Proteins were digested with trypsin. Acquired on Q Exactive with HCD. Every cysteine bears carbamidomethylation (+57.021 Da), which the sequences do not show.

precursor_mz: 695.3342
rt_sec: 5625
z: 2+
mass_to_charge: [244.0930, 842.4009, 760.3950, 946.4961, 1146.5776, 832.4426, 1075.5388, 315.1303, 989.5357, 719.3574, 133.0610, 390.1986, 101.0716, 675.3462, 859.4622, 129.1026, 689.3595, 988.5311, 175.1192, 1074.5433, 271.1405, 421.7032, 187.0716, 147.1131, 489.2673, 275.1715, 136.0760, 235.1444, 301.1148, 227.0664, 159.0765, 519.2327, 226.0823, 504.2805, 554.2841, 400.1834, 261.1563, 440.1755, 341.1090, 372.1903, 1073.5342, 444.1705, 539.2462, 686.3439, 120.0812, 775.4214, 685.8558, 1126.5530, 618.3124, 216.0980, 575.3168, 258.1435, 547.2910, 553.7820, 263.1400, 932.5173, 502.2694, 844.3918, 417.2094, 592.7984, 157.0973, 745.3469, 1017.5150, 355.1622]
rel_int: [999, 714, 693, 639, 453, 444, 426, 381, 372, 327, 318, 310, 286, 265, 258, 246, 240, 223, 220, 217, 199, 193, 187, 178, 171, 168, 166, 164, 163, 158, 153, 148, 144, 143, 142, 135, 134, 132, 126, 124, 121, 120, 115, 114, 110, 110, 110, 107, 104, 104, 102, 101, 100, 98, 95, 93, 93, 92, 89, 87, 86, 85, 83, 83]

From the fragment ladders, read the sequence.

With a charge of 2+, the precursor at m/z 695.3342 amounts to 1388.654 Da as a neutral molecule.

y series, read from the C-terminus, beginning at water plus a proton (19.018):
y1 175.1192: +156.1014 = R
y(n) 504.2805: +329.1613 = residues left unassigned
y(n) 575.3168: +71.0363 = A
y(n) 689.3595: +114.0427 = N
y(n) 760.3950: +71.0355 = A
y(n) 859.4622: +99.0672 = V
y(n) 946.4961: +87.0339 = S
y(n) 1075.5388: +129.0427 = E
y(n) 1146.5776: +71.0388 = A
Last y -> MH+ (whole peptide): 243.08 = maybe D + Q, or E + N, or G + W; order not shown

b series, N-terminal residue first, counted from a proton (1.007):
b2 244.0930: +243.0857 = maybe D + Q, or E + N, or G + W; order not shown
b3 315.1303: +71.0373 = A
b4 444.1705: +129.0402 = E

Sequence with mass gaps: <gap 243.0857>AESVANA<gap 329.1613>R.

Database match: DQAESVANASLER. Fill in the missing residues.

DQ weighs 243.086, for the gap of 243.0857.
SLE weighs 329.159, for the gap of 329.1613.
Calculated mass 1388.653 Da; observed 1388.654 Da.

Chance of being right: 99%
Interpreted peaks: 101.0716 -> Imm-Q, 175.1192 -> y1, 216.0980 -> a2, 226.0823 -> b2-H2O, 227.0664 -> b2-NH3, 244.0930 -> b2, 258.1435 -> int(SVA), 315.1303 -> b3, 372.1903 -> y7-NH3^2, 444.1705 -> b4, 504.2805 -> y4, 575.3168 -> y5, 689.3595 -> y6, 760.3950 -> y7, 859.4622 -> y8, 946.4961 -> y9, 1075.5388 -> y10, 1146.5776 -> y11
Probable co-eluting peptide: DAQGNQVWVDQK/2 at m/z 694.33, with 147.1131 -> y1, 187.0716 -> b2, 275.1715 -> y2, 390.1986 -> y3, 489.2673 -> y4, 675.3462 -> y5, 1073.5342 -> y9